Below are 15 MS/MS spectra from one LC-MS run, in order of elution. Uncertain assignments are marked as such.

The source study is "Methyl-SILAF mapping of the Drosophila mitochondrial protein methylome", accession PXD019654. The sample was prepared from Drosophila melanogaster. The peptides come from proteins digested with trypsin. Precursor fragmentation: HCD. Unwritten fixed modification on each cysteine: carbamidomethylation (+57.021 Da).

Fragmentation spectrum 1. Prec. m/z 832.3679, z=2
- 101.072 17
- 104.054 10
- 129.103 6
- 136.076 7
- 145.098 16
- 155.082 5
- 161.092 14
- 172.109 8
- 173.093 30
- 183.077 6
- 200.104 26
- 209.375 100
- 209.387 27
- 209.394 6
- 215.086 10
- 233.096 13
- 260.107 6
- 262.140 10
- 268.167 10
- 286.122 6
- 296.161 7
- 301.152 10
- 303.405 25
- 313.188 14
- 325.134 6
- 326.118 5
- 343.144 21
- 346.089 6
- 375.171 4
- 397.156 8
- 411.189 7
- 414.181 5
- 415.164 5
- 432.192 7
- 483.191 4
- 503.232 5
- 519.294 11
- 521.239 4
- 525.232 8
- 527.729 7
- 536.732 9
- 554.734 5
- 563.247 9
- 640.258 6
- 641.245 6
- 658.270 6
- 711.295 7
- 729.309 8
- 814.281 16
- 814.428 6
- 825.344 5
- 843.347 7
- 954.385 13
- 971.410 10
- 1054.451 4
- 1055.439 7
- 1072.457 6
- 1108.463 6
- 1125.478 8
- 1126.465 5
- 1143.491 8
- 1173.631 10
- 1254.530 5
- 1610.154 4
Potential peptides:
  QAIDDDANQTAQMTAA | 0.99
Formula: C65H106N20O29S; Mass error: +3.4 ppm; Bond coverage: 10 of 15; Protein: Electron transfer flavoprotein subunit beta (Etfb, Q8MR58)
Peak assignments:
a1	101.072
imm(M)	104.054
y2	161.092
a2	172.109
b2-NH3	183.077
b2	200.104
y3	262.140
b3-NH3	296.161
int. QTA	301.152
b3	313.188
int. DDD	346.089
y4-H2O	375.171
b4-NH3	411.189
int. TAQM	432.192
y5-H2O	503.232
y5	521.239
b5-H2O	525.232
b6-H2O	640.258
b6-NH3	641.245
b6	658.270
b7-H2O	711.295
b7	729.309
b8-H2O	825.344
b8	843.347
b9-NH3	954.385
b9	971.410
b10-H2O	1054.451
b10-NH3	1055.439
b10	1072.457
b11-H2O	1125.478
b11-NH3	1126.465
b11	1143.491
b12-NH3	1254.530

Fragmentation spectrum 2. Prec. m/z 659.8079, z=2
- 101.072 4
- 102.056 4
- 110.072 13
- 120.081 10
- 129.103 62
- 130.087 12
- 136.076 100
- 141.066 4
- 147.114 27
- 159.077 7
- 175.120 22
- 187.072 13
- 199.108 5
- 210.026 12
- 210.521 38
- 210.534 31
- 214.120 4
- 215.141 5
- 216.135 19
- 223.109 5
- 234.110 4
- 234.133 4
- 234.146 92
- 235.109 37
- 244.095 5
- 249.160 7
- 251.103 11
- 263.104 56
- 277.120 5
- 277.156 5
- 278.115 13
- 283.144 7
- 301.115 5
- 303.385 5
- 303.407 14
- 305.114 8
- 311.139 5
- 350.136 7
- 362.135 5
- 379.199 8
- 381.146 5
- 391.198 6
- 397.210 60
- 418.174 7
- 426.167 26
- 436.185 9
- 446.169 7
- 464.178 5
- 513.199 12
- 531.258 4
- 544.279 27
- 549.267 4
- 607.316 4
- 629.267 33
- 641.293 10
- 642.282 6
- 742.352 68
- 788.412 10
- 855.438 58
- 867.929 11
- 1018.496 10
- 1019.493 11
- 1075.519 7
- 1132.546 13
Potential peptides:
  GEGGYLINGN[-17.0265]GER | 0.35
  GEGGYLIN[-17.0265]GNGER | 0.35
Peak assignments (best match):
imm(E)	102.056
imm(Y)	136.076
a2	159.077
y1	175.120
b2	187.072
b3	244.095
int. GGY	278.115
b4	301.115
int. GGYL	391.198
a5	436.185
b5-H2O	446.169
b5	464.178
y6	629.267
y7	742.352
y8	855.438
y9	1018.496
y9 iso1	1019.493
y10	1075.519
y11	1132.546

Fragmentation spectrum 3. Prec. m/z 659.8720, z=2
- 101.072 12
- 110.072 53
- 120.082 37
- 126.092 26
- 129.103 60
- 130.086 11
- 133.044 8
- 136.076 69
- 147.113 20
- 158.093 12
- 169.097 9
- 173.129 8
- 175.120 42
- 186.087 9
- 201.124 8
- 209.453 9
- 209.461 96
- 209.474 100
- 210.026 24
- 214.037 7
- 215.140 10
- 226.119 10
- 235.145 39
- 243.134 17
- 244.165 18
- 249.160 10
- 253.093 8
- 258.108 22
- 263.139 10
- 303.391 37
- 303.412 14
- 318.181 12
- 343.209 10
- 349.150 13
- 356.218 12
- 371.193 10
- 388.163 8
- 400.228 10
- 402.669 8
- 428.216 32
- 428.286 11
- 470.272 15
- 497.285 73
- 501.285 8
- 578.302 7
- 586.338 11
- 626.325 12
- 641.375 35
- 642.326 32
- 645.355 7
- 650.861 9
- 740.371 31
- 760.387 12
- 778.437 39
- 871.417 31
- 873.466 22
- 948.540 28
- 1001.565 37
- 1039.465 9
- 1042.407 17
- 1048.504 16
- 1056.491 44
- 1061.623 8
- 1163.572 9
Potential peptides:
  [+27.9949]-QTLGIHGLQPAR | 0.85
Formula: C57H95N19O17; Mass error: +10.7 ppm; Bond coverage: 7 of 11; Protein: Malic enzyme (Men-b, E1JIZ4)
Peak assignments:
imm(Q)	101.072
imm(H)	110.072
y1-NH3	158.093
y1	175.120
b2	258.108
y3	343.209
b3	371.193
b4	428.216
y6	641.375
prec-H2O^2+	650.861
y7	778.437
y9	948.540
y10	1061.623

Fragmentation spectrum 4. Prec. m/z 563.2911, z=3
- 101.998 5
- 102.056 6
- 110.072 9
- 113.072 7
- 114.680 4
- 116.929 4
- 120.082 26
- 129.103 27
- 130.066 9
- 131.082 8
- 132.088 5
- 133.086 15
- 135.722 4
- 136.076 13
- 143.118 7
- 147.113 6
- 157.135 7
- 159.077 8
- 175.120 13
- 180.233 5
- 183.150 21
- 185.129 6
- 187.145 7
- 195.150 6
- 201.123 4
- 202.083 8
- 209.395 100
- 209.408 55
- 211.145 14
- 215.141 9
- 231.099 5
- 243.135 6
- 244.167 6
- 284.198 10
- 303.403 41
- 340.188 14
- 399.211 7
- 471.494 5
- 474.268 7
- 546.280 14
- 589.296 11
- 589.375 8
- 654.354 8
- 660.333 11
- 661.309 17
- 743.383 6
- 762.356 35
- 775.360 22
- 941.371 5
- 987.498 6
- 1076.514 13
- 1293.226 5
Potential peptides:
  GTPLELSNITDFHSR isolated at M+1 | 0.99
Formula: C73H115N21O25; Bond coverage: 7 of 14; Protein: CDK5RAP1-like protein (CG6345, Q9VGZ1)
Peak assignments:
imm(E)	102.056
imm(H)	110.072
imm(F)	120.082
a2	131.082
b2	159.077
y1	175.120
int. PLE	340.188
y3	399.211
y4	546.280
y5	661.309
y6	762.356
y9	1076.514

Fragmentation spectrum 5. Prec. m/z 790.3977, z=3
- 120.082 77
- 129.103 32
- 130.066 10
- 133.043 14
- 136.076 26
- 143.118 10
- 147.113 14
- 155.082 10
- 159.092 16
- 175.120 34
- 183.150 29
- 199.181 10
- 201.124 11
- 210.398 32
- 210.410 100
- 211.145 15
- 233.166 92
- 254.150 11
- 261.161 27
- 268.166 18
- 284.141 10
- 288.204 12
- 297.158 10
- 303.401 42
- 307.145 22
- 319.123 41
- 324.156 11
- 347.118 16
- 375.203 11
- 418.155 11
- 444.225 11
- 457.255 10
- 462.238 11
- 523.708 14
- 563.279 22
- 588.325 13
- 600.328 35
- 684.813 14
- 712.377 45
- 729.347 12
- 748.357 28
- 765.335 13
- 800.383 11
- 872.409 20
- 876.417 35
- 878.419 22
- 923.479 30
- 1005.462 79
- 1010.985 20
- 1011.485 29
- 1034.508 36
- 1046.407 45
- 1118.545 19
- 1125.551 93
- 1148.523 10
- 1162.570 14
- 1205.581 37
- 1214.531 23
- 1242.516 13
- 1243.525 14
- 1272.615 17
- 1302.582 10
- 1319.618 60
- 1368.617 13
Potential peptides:
  FRAPQPPEPWQGVLNCTTNR isolated at M+1 | 0.90
Formula: C104H158N32O30S; Bond coverage: 7 of 19; Protein: carboxylesterase (alpha-Est2, Q961N0)
Peak assignments:
imm(F)	120.082
imm(C(cam))	133.043
imm(W)	159.092
y1	175.120
b8^2+	462.238
b5	600.328
y6	765.335
y15-NH3^2+	876.417
y7	878.419
b8	923.479
y9	1034.508
y10	1162.570

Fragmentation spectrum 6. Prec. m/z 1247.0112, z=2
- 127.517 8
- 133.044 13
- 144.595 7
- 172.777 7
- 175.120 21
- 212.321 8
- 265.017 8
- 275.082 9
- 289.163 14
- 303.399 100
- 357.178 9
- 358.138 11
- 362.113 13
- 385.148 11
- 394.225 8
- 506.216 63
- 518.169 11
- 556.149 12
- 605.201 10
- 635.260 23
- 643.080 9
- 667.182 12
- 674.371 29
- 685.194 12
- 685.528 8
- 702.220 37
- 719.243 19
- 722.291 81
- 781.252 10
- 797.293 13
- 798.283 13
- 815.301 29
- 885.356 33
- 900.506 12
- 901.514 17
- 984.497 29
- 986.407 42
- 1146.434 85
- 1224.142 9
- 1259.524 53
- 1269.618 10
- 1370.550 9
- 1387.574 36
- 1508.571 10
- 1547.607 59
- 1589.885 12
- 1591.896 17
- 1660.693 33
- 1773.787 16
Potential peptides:
  NSCNNELLCQLCTYSEGCNR isolated at M+1 | 0.98
Formula: C96H154N32O38S4; Bond coverage: 14 of 19
Peak assignments:
imm(C(cam))	133.044
y1	175.120
int. CN	275.082
y2	289.163
int. NEL	357.178
int. NNE	358.138
b3	362.113
y4	506.216
int. CNNE	518.169
y5	635.260
b6-NH3	702.220
b6	719.243
y6	722.291
b7-NH3	815.301
y7	885.356
y8	986.407
y9	1146.434
y10	1259.524
y11-NH3	1370.550
y11	1387.574
y12	1547.607
y13	1660.693
y14	1773.787

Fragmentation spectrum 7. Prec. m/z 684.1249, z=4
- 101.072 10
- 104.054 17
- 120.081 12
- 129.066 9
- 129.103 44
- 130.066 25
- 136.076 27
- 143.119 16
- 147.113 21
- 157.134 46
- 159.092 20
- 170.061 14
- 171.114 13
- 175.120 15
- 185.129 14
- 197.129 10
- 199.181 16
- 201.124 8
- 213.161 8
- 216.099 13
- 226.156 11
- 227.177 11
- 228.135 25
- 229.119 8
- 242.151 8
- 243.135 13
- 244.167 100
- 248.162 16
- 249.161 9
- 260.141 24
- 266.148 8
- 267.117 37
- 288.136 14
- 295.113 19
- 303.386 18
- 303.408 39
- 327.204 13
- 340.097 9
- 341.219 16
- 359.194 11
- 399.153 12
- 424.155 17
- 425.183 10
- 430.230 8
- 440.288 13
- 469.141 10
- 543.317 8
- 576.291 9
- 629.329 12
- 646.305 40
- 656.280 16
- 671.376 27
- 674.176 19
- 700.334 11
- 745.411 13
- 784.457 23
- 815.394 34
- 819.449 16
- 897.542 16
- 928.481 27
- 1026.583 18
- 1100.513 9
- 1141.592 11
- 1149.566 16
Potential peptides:
  ALNTELKPVYLEVINESPQHNVPK isolated at M+1 | 0.60
Peak assignments:
imm(Q)	101.072
y1-H2O	129.103
imm(Y)	136.076
y1	147.113
a2	157.134
b2	185.129
y2-H2O	226.156
y2	244.167
int. VIN	327.204
int. PQHNV	576.291
y7	819.449
y10	1149.566

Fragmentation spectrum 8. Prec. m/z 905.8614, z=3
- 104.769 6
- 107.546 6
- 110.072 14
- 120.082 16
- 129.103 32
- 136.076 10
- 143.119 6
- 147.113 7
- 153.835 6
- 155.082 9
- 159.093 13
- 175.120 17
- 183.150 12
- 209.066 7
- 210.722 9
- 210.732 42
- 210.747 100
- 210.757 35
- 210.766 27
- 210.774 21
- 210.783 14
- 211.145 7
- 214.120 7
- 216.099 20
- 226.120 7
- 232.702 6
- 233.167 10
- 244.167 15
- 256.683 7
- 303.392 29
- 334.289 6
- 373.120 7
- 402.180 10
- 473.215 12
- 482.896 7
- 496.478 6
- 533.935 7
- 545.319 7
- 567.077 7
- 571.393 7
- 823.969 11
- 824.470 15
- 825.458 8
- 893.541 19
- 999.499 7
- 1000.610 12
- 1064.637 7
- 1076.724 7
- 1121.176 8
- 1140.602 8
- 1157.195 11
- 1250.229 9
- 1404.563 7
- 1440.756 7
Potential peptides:
  SQWALQTLPLKPQRPVPSDIVIAR isolated at M+2 | 0.90
Formula: C124H205N35O33; Bond coverage: 9 of 23
Peak assignments:
imm(W)	159.093
y1	175.120
b2	216.099
b3	402.180
b4	473.215
y5	571.393
b14^2+	824.470
y16^2+	893.541
y18^2+	1000.610
y19^2+	1064.637
y20^2+	1121.176

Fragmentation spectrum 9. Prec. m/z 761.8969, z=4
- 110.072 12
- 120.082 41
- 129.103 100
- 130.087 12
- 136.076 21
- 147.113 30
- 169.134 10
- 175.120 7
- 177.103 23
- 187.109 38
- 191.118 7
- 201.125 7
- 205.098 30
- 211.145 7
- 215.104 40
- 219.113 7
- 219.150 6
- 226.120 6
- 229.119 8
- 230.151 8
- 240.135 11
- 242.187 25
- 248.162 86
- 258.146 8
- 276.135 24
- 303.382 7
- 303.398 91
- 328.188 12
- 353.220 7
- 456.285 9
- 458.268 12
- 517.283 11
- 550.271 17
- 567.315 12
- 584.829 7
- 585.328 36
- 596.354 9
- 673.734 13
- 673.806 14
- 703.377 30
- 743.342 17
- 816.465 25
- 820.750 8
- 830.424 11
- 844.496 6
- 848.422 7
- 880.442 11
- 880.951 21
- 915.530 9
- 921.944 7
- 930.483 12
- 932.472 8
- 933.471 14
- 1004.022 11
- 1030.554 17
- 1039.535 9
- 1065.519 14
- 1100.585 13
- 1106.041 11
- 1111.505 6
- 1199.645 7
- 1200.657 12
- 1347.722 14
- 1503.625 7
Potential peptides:
  DVLKEPVEQNCHFVFGIDVLSRPDTK isolated at M+2 | 0.90
Formula: C135H212N36O42S; Bond coverage: 12 of 25
Peak assignments:
imm(H)	110.072
imm(F)	120.082
y1-H2O	129.103
y1-NH3	130.087
y1	147.113
int. FG-CO	177.103
a2	187.109
int. LS	201.125
int. FG	205.098
b2	215.104
int. VE	229.119
y2-H2O	230.151
int. KE-H2O	240.135
int. LK	242.187
y2	248.162
int. KE	258.146
b3	328.188
b4	456.285
y8^2+	458.268
b5-H2O	567.315
b5	585.328
y6	703.377
y7	816.465
b14^2+	848.422
y8	915.530
b15^2+	921.944
b24^3+	932.472
y9	1030.554
y11	1200.657
y12	1347.722

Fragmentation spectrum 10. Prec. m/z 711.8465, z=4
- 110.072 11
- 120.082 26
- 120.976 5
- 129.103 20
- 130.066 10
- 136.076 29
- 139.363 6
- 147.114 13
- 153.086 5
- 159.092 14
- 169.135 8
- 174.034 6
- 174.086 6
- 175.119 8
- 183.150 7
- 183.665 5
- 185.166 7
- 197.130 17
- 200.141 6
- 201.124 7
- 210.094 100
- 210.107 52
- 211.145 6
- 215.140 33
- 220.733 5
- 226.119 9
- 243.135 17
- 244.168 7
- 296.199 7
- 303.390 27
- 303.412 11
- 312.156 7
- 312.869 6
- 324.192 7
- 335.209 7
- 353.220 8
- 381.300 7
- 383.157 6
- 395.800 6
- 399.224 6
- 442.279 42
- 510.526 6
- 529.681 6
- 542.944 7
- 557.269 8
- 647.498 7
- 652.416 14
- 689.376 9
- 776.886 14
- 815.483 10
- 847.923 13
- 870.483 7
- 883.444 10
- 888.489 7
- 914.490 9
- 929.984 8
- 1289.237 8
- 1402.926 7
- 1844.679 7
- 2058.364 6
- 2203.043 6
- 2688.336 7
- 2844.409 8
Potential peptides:
  EIVGYGWN[+0.9840]GTACYADRVDYPLPAVR isolated at M+1 | 0.90
Formula: C128H187N33O39S; Bond coverage: 8 of 24; Protein: Cytochrome c oxidase subunit 4 (COX4, Q9VIQ8)
Peak assignments:
imm(Y)	136.076
imm(W)	159.092
y1	175.119
a2	215.140
b2	243.135
b3-H2O	324.192
b4	399.224
y4	442.279
y6	652.416
y7	815.483
y14^2+	847.923
y15^2+	883.444

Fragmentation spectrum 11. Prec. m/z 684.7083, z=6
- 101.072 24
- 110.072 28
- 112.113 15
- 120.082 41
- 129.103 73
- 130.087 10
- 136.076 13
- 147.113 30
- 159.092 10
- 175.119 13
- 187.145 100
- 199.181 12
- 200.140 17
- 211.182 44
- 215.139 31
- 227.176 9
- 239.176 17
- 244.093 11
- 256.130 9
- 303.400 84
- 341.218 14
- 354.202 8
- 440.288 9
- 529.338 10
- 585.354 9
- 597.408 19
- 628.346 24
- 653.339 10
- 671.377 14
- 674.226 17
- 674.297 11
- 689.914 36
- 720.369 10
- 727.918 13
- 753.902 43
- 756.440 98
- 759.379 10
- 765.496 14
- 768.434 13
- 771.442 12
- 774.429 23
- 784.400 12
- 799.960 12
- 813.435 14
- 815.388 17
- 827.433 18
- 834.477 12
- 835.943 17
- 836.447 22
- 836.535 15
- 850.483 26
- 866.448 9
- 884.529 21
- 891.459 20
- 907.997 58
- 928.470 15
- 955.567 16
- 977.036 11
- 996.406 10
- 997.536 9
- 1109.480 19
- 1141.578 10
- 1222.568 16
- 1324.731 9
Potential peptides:
  TLLRLPAATSTHEDFQPGTLFHNVLGDTIAKPEQVRK isolated at M+2 | 0.85
  TLLRLPAATSTHEDFQPGTLFHN[+0.9840]VLGDTIAKPEQVRK isolated at M+1 | 0.05
Formula: C183H294N52O55; Bond coverage: 15 of 36; Protein: Probable 2-oxoadipate dehydrogenase complex component E1 homolog (Oadh, Q9VA02)
Peak assignments (best match):
imm(Q)	101.072
imm(H)	110.072
imm(F)	120.082
y1-H2O	129.103
y1-NH3	130.087
y1	147.113
a2	187.145
int. LL-CO	199.181
int. AK	200.140
b2	215.139
int. LL	227.176
int. PGT	256.130
y10^2+	585.354
b5	597.408
int. PGTLFH	653.339
y12^2+	671.377
y13^2+	727.918
b14^2+	753.902
y6	756.440
b7	765.496
b15^2+	827.433
y15^2+	834.477
b8	836.535
y7	884.529
b16^2+	891.459
y8	955.567
y12-NH3	1324.731

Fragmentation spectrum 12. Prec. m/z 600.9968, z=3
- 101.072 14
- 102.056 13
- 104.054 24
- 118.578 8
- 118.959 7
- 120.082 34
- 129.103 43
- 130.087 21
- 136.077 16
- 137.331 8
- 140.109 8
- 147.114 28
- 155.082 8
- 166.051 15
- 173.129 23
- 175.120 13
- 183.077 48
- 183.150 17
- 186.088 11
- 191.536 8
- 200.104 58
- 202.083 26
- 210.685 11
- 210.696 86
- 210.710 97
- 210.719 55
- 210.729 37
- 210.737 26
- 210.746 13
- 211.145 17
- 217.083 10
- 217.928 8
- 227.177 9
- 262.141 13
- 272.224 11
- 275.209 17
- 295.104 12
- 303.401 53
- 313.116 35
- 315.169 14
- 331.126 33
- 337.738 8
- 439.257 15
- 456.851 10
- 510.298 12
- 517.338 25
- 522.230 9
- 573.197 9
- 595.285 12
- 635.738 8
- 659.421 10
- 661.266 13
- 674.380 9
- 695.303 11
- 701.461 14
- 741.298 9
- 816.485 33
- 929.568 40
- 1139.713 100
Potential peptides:
  AQESNMPLLDAILEKK isolated at M+1 | 0.99
Formula: C78H134N20O26S; Bond coverage: 8 of 15
Peak assignments:
imm(Q)	101.072
imm(E)	102.056
imm(M)	104.054
y1-H2O	129.103
y1-NH3	130.087
y1	147.114
b2-NH3	183.077
b2	200.104
y2	275.209
int. ESN-H2O	313.116
int. ESN	331.126
int. PLLD	439.257
int. PLLDA	510.298
y4	517.338
b6	661.266
y6	701.461
b7-NH3	741.298
y7	816.485
y8	929.568
y10	1139.713

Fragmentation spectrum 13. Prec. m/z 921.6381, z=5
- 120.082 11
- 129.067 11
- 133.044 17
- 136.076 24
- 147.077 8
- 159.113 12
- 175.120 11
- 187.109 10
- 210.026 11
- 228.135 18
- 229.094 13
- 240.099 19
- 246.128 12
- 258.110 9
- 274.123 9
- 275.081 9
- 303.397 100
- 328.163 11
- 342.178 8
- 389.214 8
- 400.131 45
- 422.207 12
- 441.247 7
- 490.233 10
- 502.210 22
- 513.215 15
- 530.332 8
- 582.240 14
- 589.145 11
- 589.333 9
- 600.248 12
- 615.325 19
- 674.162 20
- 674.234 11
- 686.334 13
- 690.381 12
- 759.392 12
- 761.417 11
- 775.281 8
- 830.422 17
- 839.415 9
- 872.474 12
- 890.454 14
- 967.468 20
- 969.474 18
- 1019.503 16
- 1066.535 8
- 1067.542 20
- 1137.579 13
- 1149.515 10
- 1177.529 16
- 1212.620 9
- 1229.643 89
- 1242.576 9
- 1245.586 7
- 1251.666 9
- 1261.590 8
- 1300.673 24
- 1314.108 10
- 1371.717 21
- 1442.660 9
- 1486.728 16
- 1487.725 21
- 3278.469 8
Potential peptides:
  EQCLSVLNNVYNDGIAWHDVACYHEKPVICEDNEELLR isolated at M+2 | 0.45
  EQCLSVLNNVYNDGIAWHDVACYHEKPVICEDN[+0.9840]EELLR isolated at M+1 | 0.10
Peak assignments (best match):
imm(C(cam))	133.044
imm(Y)	136.076
y1	175.120
b2-H2O	240.099
b2	258.110
int. NNV	328.163
int. LNN	342.178
b3-H2O	400.131
int. VLNN	441.247
b4-H2O	513.215
y4	530.332
b5-H2O	600.248
y11-H2O^2+	686.334
y9	1177.529
y12	1486.728
y12 iso1	1487.725

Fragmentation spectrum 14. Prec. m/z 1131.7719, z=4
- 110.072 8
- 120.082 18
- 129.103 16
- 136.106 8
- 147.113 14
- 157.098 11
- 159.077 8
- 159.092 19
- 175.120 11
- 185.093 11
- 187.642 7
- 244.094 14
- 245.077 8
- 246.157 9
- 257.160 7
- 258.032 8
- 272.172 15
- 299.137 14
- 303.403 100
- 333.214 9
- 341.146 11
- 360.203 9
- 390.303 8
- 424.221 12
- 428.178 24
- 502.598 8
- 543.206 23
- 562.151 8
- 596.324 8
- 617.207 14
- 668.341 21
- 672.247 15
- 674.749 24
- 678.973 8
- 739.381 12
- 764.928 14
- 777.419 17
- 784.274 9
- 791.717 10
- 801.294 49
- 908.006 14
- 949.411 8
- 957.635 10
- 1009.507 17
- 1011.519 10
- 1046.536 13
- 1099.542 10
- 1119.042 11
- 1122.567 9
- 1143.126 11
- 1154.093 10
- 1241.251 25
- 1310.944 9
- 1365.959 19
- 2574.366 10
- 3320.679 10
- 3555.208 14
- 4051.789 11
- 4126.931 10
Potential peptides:
  SPNEDEEPECETLDVDHGYFETDVWPTLANRVPAFESVK isolated at M+2 | 0.85
Formula: C198H289N49O71S; Bond coverage: 10 of 38
Peak assignments:
imm(H)	110.072
imm(F)	120.082
y1-H2O	129.103
y1	147.113
a2	157.098
imm(W)	159.092
b2	185.093
b3	299.137
y3	333.214
int. PNE	341.146
b4	428.178
b5	543.206
b6	672.247
y14^2+	764.928
y7	777.419
b7-NH3	784.274
b7	801.294
y32^3+	1241.251

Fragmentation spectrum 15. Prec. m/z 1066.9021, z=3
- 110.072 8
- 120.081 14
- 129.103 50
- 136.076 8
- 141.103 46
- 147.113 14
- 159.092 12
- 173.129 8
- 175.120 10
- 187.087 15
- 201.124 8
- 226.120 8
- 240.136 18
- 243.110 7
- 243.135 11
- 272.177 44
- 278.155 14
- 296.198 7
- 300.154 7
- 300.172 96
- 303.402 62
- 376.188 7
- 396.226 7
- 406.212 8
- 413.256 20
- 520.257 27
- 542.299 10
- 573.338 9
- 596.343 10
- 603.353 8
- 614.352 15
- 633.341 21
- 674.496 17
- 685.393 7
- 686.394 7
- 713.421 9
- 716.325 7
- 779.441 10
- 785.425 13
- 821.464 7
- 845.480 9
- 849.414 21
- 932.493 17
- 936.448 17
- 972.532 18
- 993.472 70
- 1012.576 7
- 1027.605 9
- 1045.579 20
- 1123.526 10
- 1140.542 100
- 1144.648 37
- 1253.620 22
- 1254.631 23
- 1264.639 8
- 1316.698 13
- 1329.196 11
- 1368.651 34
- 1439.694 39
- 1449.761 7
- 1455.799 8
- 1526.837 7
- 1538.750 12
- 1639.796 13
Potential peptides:
  LWLEKDFLVGDKLTVADIFGSSEINQMK isolated at M+2 | 0.99
Formula: C146H230N34O44S; Bond coverage: 22 of 27; Protein: Glutathione S transferase T1 (GstT1, Q7K0B6)
Peak assignments:
imm(F)	120.081
y1-H2O	129.103
y1	147.113
imm(W)	159.092
int. TV-CO	173.129
int. TV	201.124
int. NQ	243.110
int. LE	243.135
a2	272.177
y2	278.155
b2	300.172
int. DFL	376.188
y3	406.212
b3	413.256
y4	520.257
b4	542.299
y5	633.341
b13^2+	779.441
b6	785.425
y7	849.414
b7	932.493
y8	936.448
b17^2+	972.532
y9	993.472
b8	1045.579
y10-NH3	1123.526
y10	1140.542
b9	1144.648
y11	1253.620
y11 iso1	1254.631
b11	1316.698
y12	1368.651
y13	1439.694
y14	1538.750
y15	1639.796